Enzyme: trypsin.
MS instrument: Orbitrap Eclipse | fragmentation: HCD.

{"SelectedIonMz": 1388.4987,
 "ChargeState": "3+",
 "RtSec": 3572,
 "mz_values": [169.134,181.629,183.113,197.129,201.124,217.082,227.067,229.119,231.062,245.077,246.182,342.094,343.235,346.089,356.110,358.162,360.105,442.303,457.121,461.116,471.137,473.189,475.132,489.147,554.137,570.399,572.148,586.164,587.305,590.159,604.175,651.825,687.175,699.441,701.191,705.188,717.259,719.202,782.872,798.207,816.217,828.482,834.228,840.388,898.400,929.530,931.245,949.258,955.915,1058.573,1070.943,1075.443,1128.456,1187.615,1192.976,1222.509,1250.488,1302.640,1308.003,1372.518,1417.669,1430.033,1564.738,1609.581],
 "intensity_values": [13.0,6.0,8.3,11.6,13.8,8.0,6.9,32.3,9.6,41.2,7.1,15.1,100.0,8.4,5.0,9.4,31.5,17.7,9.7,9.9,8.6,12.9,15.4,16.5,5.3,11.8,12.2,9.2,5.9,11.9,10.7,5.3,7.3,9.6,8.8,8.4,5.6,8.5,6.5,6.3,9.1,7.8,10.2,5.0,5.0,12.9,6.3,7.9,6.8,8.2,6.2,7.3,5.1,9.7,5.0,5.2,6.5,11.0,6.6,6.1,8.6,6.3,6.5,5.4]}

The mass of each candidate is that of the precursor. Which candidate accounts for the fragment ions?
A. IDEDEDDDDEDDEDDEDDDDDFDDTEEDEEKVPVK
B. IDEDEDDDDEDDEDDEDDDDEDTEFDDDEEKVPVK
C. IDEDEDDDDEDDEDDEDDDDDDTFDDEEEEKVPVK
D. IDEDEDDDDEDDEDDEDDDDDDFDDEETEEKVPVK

Select D (IDEDEDDDDEDDEDDEDDDDDDFDDEETEEKVPVK).

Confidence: 99%
Fragment ions:
m/z 169.134: int(VP-CO)
m/z 197.129: int(VP)
m/z 201.124: a(2)
m/z 217.082: int(DE-CO)
m/z 227.067: int(DE-H2O)
m/z 229.119: b(2)
m/z 231.062: int(DD)
m/z 245.077: int(DE)
m/z 246.182: y(2)
m/z 342.094: int(DED-H2O)
m/z 343.235: y(3)
m/z 346.089: int(DDD)
m/z 358.162: b(3)
m/z 360.105: int(DED)
m/z 442.303: y(4)
m/z 461.116: int(DDDD)
m/z 473.189: b(4)
m/z 475.132: int(DEDD)
m/z 489.147: int(DEDE)
m/z 570.399: y(5)
m/z 651.825: y(11)^2+
m/z 699.441: y(6)
m/z 717.259: b(6)
m/z 782.872: y(13)^2+
m/z 828.482: y(7)
m/z 840.388: y(14)^2+
m/z 929.530: y(8)
m/z 1058.573: y(9)
m/z 1187.615: y(10)
m/z 1302.640: y(11)
m/z 1417.669: y(12)
m/z 1564.738: y(13)